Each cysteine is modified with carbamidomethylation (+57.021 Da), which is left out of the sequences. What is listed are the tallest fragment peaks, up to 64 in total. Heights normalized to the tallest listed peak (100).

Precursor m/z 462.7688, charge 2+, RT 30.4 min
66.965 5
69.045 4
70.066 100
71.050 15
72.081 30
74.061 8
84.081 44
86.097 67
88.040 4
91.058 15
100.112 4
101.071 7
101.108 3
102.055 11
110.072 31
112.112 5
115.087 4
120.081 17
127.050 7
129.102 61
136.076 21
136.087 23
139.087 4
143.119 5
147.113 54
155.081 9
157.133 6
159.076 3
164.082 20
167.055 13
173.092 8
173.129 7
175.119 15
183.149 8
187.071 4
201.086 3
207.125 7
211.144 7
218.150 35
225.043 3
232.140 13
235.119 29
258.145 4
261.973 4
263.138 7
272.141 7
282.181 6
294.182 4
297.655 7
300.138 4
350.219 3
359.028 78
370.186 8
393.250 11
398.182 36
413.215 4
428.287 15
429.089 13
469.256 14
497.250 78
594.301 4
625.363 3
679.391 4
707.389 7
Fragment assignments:
147.113	y1 +K
218.150	y2 +A
428.287	y4 +PI
164.082	b1 +[Delta:H(2)C(2)]-H
235.119	b2 +A
398.182	b3 +Y
497.250	b4 +V
594.301	b5 +P
297.655	b5 2+
707.389	b6 +I
129.102	y1-H2O
136.087	a1
207.125	a2
370.186	a3
469.256	a4
679.391	a6
183.149	int PI-CO
211.144	int PI
263.138	int YV
282.181	int PIA
70.066	imm. P
72.081	imm. V
84.081	imm. K-NH3
86.097	imm. L/I
101.108	imm. K
110.072	imm. H
136.076	imm. Y
Top hit: [Delta:H(2)C(2)]-HAYVPIAK [0.85]
Matched intensity: 68%; Backbone bonds with an ion: 7 of 7; Taxon: Canis lupus

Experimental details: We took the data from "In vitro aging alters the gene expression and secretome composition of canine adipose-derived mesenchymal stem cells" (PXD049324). This one is from Canis lupus familiaris. The sample: strain: adipose-derived mesenchymal stem cells; material: secretome (conditioned culture medium); health: healthy donor; medium: serum-free DMEM low glucose, 48 h; extract: TCA/deoxycholate protein precipitation, trypsin digest. The protease here was trypsin. Data acquired on Q Exactive Plus.